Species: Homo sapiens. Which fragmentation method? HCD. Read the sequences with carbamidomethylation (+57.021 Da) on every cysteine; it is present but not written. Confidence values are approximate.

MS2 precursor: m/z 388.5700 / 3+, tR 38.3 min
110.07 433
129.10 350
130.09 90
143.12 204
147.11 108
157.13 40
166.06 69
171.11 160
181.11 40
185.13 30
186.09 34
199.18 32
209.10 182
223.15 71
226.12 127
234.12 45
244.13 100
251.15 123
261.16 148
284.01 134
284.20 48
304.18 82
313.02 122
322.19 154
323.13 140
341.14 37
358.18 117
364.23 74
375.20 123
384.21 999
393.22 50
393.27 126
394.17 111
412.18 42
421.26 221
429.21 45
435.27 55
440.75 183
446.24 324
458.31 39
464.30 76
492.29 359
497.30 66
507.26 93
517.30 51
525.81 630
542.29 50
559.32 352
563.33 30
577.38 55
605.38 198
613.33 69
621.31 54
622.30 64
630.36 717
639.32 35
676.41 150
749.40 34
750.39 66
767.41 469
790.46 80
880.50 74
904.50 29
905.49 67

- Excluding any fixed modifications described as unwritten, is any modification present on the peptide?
  No, none.

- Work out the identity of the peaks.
  * 147.11 = y1
* 261.16 = y2
* 375.20 = y3
* 446.24 = y4
* 559.32 = y5
* 630.36 = y6
* 767.41 = y7
* 384.21 = y7^2
* 880.50 = y8
* 440.75 = y8^2
* 497.30 = y9^2
* 525.81 = y10^2
* 171.11 = b2
* 284.20 = b3
* 605.38 = b6
* 129.10 = y1-18
* 130.09 = y1-17
* 244.13 = y2-17
* 429.21 = y4-17
* 542.29 = y5-17
* 613.33 = y6-17
* 750.39 = y7-17
* 517.30 = y10-17^2
* 143.12 = a2
* 577.38 = a6
* 157.13 = int AI-28
* 181.11 = int HA-28
* 185.13 = int AI
* 186.09 = int AN
* 209.10 = int HA
* 223.15 = int IH-28
* 251.15 = int IH
* 322.19 = int IHA
* 364.23 = int LIH
* 393.22 = int HAIA
* 421.26 = int GLIH
* 435.27 = int LIHA
* 110.07 = H immonium

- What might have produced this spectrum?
  IGLIHAIANNK
Assignment confidence: 90%
Competing matches: none close

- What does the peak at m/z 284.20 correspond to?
  m/z 284.20 is identified as b3, representing the first 3 residues (IGL), charge 1+.